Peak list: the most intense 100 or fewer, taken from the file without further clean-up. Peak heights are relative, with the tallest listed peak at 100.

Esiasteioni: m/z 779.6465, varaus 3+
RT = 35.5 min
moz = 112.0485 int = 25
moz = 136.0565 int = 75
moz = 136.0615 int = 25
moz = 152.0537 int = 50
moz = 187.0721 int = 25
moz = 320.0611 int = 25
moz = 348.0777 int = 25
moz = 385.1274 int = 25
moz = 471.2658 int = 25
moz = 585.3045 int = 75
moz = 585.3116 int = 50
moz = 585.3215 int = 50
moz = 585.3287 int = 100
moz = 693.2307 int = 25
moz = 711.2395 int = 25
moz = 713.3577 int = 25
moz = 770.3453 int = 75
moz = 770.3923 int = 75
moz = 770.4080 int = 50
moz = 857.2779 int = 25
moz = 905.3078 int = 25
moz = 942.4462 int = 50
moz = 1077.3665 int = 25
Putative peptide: ERS(+79.97)EEPDGDGGGEGDGGAGGPQAR (prob. 0.90)
Mods: phosphorylation on S3
Molecular formula: C86H134N31O44P
Monoisotopic mass: 2335.8939 Da
Intensity explained: 33%
Bonds covered: 7 of 23
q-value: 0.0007
Protein: Micro-fibrillar-associated protein 1 C-terminal domain-containing protein (CHLRE_05g232950v5, A0A2K3DRY1)
Taxon: Chlamydomonas reinhardtii
Stretches of unproven order: E1-E5, P6-E13, G14-D15, G17-A18, P21-R24
Assignments: 471.2658: y4 | 585.3116: y6 | 713.3577: y8 | 770.3923: y9 | 942.4462: y11 | 711.2395: b5 | 905.3078: b19^2 | 693.2307: b5-H2O | 1077.3665: b9-H2O

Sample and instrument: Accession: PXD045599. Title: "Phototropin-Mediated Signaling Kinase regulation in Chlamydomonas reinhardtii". The sample comes from Chlamydomonas reinhardtii. Digestion was done with trypsin. These spectra were measured on TripleTOF 5600.